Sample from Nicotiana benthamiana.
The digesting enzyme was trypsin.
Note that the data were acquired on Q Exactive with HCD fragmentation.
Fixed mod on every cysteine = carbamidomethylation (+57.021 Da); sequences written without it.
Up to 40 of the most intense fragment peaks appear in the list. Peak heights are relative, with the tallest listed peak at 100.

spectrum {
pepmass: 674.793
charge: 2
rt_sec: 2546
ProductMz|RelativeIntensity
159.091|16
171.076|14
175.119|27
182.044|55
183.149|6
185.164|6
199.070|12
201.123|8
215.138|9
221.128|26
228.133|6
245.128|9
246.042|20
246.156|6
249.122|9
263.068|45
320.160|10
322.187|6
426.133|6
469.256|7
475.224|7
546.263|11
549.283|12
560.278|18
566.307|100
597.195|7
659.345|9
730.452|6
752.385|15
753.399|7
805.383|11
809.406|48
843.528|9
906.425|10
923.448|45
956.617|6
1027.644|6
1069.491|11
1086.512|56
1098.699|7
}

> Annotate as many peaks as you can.
159.091: imm. W, 175.119: y1, 199.070: b2-CH4SO, 245.128: int PF, 263.068: b2, 322.187: y2, 426.133: b3, 469.256: y3, 549.283: y4-NH3, 566.307: y4, 597.195: b5, 752.385: y5, 809.406: y6, 906.425: y7-NH3, 923.448: y7, 1069.491: y8-NH3, 1086.512: y8

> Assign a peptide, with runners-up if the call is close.
  DM(+15.99)YNGWPFFR, 0.99

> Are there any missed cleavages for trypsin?
Count: 0.

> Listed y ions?
y1, y2, y3, y4, y5, y6, y7 and y8.